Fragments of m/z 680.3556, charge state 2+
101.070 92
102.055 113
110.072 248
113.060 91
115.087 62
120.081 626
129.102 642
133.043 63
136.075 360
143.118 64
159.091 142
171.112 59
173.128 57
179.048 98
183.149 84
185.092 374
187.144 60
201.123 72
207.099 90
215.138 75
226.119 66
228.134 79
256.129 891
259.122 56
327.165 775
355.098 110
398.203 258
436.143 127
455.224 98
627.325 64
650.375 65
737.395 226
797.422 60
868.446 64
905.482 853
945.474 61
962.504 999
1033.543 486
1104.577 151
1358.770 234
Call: [Acetyl]-AAAAAGPASSQRLF (prob. 0.99)
Mass error: +1.8 ppm | Organism: Mus musculus | Measured neutral mass: 1358.697 Da
Ion assignments: 737.395 y6 | 905.482 y8 | 962.504 y9 | 1033.543 y10 | 1104.577 y11 | 185.092 b2 | 256.129 b3 | 327.165 b4 | 398.203 b5 | 455.224 b6 | 945.474 y9-NH3 | 228.134 a3 | 226.119 int. AGP | 101.070 Imm-Q | 120.081 Imm-F

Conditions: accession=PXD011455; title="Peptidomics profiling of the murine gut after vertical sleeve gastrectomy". Species of origin: Mus musculus. No digest: the peptides were measured without adding a protease. Instrument of acquisition: Q Exactive.